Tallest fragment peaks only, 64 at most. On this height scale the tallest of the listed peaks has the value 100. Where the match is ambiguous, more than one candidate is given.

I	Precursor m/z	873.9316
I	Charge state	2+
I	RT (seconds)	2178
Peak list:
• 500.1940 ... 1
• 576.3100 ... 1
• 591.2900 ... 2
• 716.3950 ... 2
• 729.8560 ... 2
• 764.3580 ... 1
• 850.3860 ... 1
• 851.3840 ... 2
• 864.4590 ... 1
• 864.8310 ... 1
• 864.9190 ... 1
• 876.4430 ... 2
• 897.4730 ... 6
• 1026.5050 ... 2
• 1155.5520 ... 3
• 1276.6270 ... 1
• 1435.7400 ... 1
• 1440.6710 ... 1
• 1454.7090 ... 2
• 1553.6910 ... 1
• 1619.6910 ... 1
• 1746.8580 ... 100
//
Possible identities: {"GASTFKEEPQTVPEAR": "60%"}
Assignments:
- y8, 897.4730
- y9, 1026.5050
- y10, 1155.5520
- b8, 850.3860
- parent-H2O++, 864.9190
- parent, 1746.8580

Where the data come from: The sample under study is from Homo sapiens. The peptides result from digestion with trypsin. Measured on timsTOF Pro 2.